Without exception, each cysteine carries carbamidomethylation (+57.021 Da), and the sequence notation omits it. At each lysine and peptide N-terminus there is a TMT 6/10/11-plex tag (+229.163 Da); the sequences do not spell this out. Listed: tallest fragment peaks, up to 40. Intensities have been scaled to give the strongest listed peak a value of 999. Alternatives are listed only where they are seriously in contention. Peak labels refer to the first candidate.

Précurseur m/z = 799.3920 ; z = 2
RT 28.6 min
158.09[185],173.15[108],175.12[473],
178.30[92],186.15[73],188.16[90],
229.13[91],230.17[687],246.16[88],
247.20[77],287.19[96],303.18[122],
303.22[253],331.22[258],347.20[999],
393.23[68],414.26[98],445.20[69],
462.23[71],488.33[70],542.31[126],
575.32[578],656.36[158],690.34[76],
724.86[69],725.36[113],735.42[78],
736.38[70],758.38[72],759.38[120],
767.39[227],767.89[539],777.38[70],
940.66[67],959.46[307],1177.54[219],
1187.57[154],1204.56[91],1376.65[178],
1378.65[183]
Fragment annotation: 175.12 [y(1) +R]; 246.16 [y(2) +A]; 347.20 [y(3) +T]; 462.23 [y(4) +D]; 575.32 [y(5) +L]; 690.34 [y(6) +D]; 777.38 [y(7) +S]; 331.22 [b(1) +T]; 158.09 [y(1)-NH3]; 229.13 [y(2)-NH3]; 445.20 [y(4)-NH3]; 414.26 [b(2)-CH4SO]; 542.31 [b(3)-CH4SO]; 656.36 [b(4)-CH4SO]; 959.46 [b(7)-CH4SO]; 1187.57 [b(9)-CH4SO]; 303.22 [a(1)]; 767.39 [precursor-CH4SO++]; 230.17 [whole tag]
Candidates, best first:
#1 TM(ox)QNTSDLDTAR - confident, 99%
Mods: oxidation on M2
Calculated mass: 1596.7616 Da
Bond coverage: 8 of 11
Protein's organism: Mus musculus
Measured neutral mass: 1596.769 Da
Stretches of unproven order: M2-T5

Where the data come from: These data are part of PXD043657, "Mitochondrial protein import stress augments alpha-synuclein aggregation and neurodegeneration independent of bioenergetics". Organism of origin: Mus musculus. Experimental condition: material: spinal cord, Triton X-100 insoluble fraction; extract: 0.5% Triton X-100 insoluble fraction. enzyme=trypsin. Instrument for these spectra: Orbitrap Fusion Lumos.